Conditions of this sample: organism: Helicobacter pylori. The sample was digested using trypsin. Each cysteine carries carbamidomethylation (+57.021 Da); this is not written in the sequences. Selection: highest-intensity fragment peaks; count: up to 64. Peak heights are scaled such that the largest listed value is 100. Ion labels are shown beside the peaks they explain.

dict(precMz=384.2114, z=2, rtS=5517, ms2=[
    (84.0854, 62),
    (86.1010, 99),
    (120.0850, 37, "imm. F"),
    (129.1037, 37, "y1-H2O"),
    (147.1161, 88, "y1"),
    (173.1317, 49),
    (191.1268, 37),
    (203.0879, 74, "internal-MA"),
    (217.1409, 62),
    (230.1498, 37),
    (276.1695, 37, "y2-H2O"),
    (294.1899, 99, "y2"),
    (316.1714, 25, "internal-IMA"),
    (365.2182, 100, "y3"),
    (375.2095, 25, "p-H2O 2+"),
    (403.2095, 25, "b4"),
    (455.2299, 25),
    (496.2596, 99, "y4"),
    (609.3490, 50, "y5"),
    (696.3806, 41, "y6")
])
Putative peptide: ASIMAFK
Est. probability: 99%
Modified residues: none
Chemical formula: C35H58N8O9S
Precursor error: +4.6 ppm
Matched intensity: 66%
Bonds covered: 6 of 6
Stretches of unproven order: none